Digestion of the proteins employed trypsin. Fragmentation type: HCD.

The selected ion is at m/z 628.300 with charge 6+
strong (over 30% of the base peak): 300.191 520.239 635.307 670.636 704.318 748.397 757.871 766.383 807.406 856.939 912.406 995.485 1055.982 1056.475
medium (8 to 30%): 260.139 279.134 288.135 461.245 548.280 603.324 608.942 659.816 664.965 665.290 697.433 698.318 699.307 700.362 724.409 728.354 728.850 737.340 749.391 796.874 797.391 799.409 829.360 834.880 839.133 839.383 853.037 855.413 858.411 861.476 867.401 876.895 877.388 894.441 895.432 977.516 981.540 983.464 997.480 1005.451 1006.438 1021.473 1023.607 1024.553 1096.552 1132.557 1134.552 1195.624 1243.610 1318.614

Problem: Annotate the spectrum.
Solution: {"603.324": "y5", "766.383": "y6", "894.441": "y7", "995.485": "y8", "1132.557": "y9", "1318.614": "y10", "659.816": "y10^2+", "728.354": "y11^2+", "796.874": "y12^2+", "876.895": "y13^2+", "912.406": "y14^2+", "1005.451": "y15^2+", "670.636": "y15^3+", "1055.982": "y16^2+", "704.318": "y16^3+", "737.340": "y17^3+", "300.191": "b3", "697.433": "b6", "1023.607": "b9", "699.307": "internal PQTWAD", "728.850": "y11^2+ iso1", "1056.475": "y16^2+ iso1"}

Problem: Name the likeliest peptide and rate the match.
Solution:
#1 SLVLQRPQTWADC[+57.0215]VTWAC[+57.0215]HHWHTQYSNNIR (99%)

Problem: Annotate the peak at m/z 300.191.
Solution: The peak at m/z 300.191 belongs to b3, i.e. the first 3 residues (SLV), charge 1+.

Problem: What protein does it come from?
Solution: Ubiquitin-like modifier-activating enzyme 1 (UBA1, P22314), residues 694 to 723.